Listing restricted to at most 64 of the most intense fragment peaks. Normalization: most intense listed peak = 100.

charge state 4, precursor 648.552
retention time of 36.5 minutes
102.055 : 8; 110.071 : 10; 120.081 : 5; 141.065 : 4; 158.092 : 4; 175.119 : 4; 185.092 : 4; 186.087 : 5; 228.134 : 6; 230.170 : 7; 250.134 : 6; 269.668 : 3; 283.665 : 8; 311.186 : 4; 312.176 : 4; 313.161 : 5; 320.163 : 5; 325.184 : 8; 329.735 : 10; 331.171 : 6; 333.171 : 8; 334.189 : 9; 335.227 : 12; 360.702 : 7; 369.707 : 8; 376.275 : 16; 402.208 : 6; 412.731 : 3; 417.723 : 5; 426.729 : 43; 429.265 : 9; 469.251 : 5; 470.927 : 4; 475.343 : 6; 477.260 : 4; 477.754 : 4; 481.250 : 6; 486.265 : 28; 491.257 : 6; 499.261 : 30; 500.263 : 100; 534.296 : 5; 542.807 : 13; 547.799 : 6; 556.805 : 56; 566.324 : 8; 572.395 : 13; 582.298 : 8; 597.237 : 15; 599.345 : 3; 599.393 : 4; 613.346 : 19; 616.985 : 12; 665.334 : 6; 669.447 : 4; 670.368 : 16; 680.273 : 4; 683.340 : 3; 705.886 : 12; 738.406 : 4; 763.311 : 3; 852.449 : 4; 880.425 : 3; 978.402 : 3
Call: [TMT6plex]-GAAHTANFLLNASGGTTT[Phospho]PAS[Phospho]SR, 0.50; else [TMT6plex]-GAAHTANFLLNASGGTTT[Phospho]PASS[Phospho]R, 0.45
Localization is not certain.
Taxon: Danio rerio
Precursor neutral mass: 2590.179 Da
Peak annotations (first sequence):
102.055 : 8 [unassigned]; 110.071 : 10 [immonium H]; 120.081 : 5 [immonium F]; 141.065 : 4 [unassigned]; 158.092 : 4 [y1-NH3]; 175.119 : 4 [y1]; 185.092 : 4 [unassigned]; 186.087 : 5 [internal-AN]; 228.134 : 6 [internal-LN]; 230.170 : 7 [tag ion]; 250.134 : 6 [y5-H3PO4(2+)]; 269.668 : 3 [unassigned]; 283.665 : 8 [b4(2+)]; 311.186 : 4 [unassigned]; 312.176 : 4 [unassigned]; 313.161 : 5 [unassigned]; 320.163 : 5 [unassigned]; 325.184 : 8 [b5-H2O(2+)]; 329.735 : 10 [unassigned]; 331.171 : 6 [y3-H3PO4]; 333.171 : 8 [unassigned]; 334.189 : 9 [b5(2+)]; 335.227 : 12 [unassigned]; 360.702 : 7 [b6-H2O(2+)]; 369.707 : 8 [b6(2+)]; 376.275 : 16 [unassigned]; 402.208 : 6 [y4-H3PO4]; 412.731 : 3 [unassigned]; 417.723 : 5 [b7-H2O(2+)]; 426.729 : 43 [b7(2+)]; 429.265 : 9 [b3]; 469.251 : 5 [unassigned]; 470.927 : 4 [unassigned]; 475.343 : 6 [unassigned]; 477.260 : 4 [unassigned]; 477.754 : 4 [unassigned]; 481.250 : 6 [unassigned]; 486.265 : 28 [unassigned]; 491.257 : 6 [b8-H2O(2+)]; 499.261 : 30 [y5-H3PO4]; 500.263 : 100 [b8(2+)]; 534.296 : 5 [unassigned]; 542.807 : 13 [unassigned]; 547.799 : 6 [b9-H2O(2+)]; 556.805 : 56 [b9(2+)]; 566.324 : 8 [b4]; 572.395 : 13 [unassigned]; 582.298 : 8 [unassigned]; 597.237 : 15 [y5]; 599.345 : 3 [unassigned]; 599.393 : 4 [unassigned]; 613.346 : 19 [b10(2+)]; 616.985 : 12 [unassigned]; 665.334 : 6 [unassigned]; 669.447 : 4 [unassigned]; 670.368 : 16 [b11(2+)]; 680.273 : 4 [y6-H3PO4]; 683.340 : 3 [unassigned]; 705.886 : 12 [b12(2+)]; 738.406 : 4 [b6]; 763.311 : 3 [unassigned]; 852.449 : 4 [b7]; 880.425 : 3 [unassigned]; 978.402 : 3 [unassigned]

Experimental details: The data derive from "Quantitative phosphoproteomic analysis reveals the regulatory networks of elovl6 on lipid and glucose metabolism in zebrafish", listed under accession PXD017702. The sample was sourced from Danio rerio. Sample details: material: liver; extract: IMAC phosphopeptide enrichment; tmt mix: wild type and elovl6 knockout livers. The proteins were cleaved with trypsin. Acquisition details: instrument Q Exactive Plus, fragmentation HCD.